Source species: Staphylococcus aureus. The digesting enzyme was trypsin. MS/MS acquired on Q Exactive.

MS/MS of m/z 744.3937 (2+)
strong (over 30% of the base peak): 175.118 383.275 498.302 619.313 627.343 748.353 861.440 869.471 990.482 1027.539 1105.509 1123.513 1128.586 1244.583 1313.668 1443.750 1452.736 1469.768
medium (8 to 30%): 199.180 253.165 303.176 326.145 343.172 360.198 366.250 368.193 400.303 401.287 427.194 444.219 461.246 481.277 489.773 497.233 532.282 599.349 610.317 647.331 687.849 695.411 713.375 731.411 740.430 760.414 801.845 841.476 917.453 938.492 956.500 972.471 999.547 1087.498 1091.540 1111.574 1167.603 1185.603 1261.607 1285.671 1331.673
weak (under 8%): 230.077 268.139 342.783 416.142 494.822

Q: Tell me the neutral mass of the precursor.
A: It is 1486.773 Da, since (m/z − 1.00728) × 2 gives that value.

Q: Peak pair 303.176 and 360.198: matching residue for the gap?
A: Measured gap 57.022 versus residue mass 57.021: a match to glycine (G).

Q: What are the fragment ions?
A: y1 (175.12) | a2 (199.18) | y2 (303.18) | y3-NH3 (343.17) | y3 (360.20) | b3-NH3 (366.25) | b3 (383.28) | y4-NH3 (444.22) | y4 (461.25) | b4-NH3 (481.28) | b4 (498.30) | y5 (532.28) | a5 (599.35) | b5-NH3 (610.32) | y6 (619.31) | b5 (627.34) | y12(2+) (687.85) | b6 (740.43) | y7 (748.35) | a7 (841.48) | y8 (861.44) | b7 (869.47) | b8-H2O (938.49) | b8 (956.50) | y9-H2O (972.47) | y9 (990.48) | a9 (999.55) | b9 (1027.54) | y10-H2O (1087.50) | y10 (1105.51) | b10 (1128.59) | b11-H2O (1167.60) | b11 (1185.60) | y11-NH3 (1244.58) | y11 (1261.61) | a12 (1285.67) | b12 (1313.67)

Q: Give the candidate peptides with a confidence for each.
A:
1. LLRDELESATGQR - 99%

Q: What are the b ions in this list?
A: b3, b4, b5, b6, b7, b8, b9, b10, b11 and b12.